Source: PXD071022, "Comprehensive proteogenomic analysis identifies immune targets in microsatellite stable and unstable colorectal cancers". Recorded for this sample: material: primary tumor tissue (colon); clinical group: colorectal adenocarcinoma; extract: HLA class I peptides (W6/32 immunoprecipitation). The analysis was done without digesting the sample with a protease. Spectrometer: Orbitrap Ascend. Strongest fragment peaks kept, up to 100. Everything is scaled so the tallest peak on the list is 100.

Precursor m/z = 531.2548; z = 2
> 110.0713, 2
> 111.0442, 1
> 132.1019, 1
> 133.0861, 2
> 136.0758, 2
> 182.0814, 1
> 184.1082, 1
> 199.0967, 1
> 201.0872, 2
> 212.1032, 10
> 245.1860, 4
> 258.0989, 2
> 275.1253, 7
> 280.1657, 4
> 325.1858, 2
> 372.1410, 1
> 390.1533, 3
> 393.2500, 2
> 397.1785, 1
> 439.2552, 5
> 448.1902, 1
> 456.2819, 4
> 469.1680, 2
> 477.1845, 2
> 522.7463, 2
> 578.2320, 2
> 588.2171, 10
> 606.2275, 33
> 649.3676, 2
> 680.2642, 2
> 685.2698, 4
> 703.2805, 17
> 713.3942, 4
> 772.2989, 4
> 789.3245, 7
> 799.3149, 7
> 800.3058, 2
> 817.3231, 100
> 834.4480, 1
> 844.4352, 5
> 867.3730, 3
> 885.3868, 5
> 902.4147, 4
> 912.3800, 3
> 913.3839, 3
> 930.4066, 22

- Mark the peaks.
  y1 +L = 132.10, y2 +L = 245.19, y4 +PN = 456.28, b2 +HH = 275.13, b3 +D = 390.15, b4 +S = 477.18, b5 +E = 606.23, b6 +P = 703.28, b7 +N = 817.32, b8 +L = 930.41, y4-NH3 = 439.26, b3-H2O = 372.14, b5-H2O = 588.22, b6-H2O = 685.27, b7-H2O = 799.31, b8-NH3 = 913.38, a5 = 578.23, a7 = 789.32, a8 = 902.41, precursor-NH3 2+ = 522.75, internal-PN-CO = 184.11, internal-PN = 212.10, internal-PNL = 325.19, internal-HDSE = 469.17, immonium H = 110.07

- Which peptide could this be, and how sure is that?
  1. HHDSEPNLL | 0.99